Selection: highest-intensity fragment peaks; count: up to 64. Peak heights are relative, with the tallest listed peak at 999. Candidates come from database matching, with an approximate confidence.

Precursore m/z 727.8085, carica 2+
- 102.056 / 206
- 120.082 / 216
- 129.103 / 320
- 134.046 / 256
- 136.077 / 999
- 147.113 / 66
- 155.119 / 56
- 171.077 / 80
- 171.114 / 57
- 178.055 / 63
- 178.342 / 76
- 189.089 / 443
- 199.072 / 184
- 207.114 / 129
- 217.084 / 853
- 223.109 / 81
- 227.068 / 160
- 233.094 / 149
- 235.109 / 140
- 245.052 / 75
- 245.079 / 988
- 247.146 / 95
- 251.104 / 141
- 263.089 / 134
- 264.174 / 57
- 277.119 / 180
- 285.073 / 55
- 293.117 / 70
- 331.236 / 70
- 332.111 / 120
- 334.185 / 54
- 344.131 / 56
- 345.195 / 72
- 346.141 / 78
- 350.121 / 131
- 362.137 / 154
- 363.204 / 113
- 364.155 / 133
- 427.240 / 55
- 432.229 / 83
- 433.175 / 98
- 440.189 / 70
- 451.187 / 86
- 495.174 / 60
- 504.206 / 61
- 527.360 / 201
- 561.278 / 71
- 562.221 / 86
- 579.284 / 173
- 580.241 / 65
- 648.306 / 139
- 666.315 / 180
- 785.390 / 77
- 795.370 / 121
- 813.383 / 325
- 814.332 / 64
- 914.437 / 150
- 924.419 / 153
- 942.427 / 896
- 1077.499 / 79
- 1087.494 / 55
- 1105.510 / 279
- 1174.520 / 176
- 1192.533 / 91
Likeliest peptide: KYASESFEYSED, confident
Cleavages seen: 8 of 11
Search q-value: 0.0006
Measured neutral mass: 1453.602 Da
Peptide ends: one end was not made by the enzyme
Order taken from the database: K1-A3, S4-E5
Annotated peaks: 102.056: imm(E), 120.082: imm(F), 134.046: y1, 136.077: imm(Y), 189.089: internal SE-CO, 199.072: internal SE-H2O, 207.114: internal YA-CO, 217.084: internal SE, 223.109: internal YS-CO, 233.094: internal YS-H2O, 235.109: internal YA, 245.079: y2-H2O, 251.104: internal YS, 263.089: y2, 264.174: a2, 277.119: internal FE, 293.117: internal EY, 332.111: y3-H2O, 345.195: b3-H2O, 346.141: internal ESF-H2O, 350.121: y3, 363.204: b3, 364.155: internal ESF, 432.229: b4-H2O, 451.187: internal YASE, 495.174: y4-H2O, 561.278: b5-H2O, 579.284: b5, 648.306: b6-H2O, 666.315: b6, 785.390: a7, 795.370: b7-H2O, 813.383: b7, 914.437: a8, 924.419: b8-H2O, 942.427: b8, 1077.499: a9, 1087.494: b9-H2O, 1105.510: b9, 1174.520: b10-H2O, 1192.533: b10

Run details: Proteolysis was carried out with trypsin. MS/MS on Orbitrap Fusion Lumos, fragmentation by HCD.